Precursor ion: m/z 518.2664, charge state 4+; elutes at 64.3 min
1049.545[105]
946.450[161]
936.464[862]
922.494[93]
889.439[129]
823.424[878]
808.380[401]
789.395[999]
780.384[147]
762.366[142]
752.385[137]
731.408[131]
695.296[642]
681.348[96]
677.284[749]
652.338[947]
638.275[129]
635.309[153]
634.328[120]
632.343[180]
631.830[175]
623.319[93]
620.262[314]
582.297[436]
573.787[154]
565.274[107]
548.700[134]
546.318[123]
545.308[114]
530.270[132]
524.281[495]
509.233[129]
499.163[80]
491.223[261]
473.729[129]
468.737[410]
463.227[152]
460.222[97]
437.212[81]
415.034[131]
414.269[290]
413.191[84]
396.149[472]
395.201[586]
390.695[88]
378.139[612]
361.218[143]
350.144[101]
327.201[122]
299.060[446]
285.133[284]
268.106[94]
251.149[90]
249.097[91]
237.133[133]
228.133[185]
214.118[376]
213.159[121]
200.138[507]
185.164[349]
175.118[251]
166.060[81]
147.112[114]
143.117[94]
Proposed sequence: EEHLEGIVNIFHQYSVR
Match probability: 0.99
Calculated monoisotopic mass: 2069.0330 Da
Precursor error: +1.7 ppm
Share of listed intensity explained: 73%
Source protein: Protein S100-A12 (S100A12, P80511)
Position in protein: 5-21
Organism: Homo sapiens
Precursor neutral mass: 2069.036 Da
Residues the ladder does not order: E1-H3, S15-V16
Fragment matches:
y1	175.12
y3	361.22
y4	524.28
y5	652.34
y6	789.40
y6++	395.20
y7	936.46
y7++	468.74
y8	1049.55
y9++	582.30
y10++	631.83
b3	396.15
b4	509.23
b5	638.28
b6	695.30
b7	808.38
y5-H2O	634.33
y5-NH3	635.31
y7-NH3++	460.22
y9-NH3++	573.79
y10-NH3++	623.32
b3-H2O	378.14
b4-H2O	491.22
b5-H2O	620.26
b6-H2O	677.28
b8-H2O	889.44
a7	780.38
internal IV-CO	185.16
internal NI-CO	200.14
internal IV	213.16
internal VN	214.12
internal NI	228.13
internal HL	251.15
internal FH	285.13
internal IVN	327.20
internal FHQ	413.19
internal HLEG	437.21

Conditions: Sample origin: Homo sapiens. The sample: material: urine; method: MStern blot, Q Exactive, 75 min gradient, DDA. Acquired with HCD fragmentation.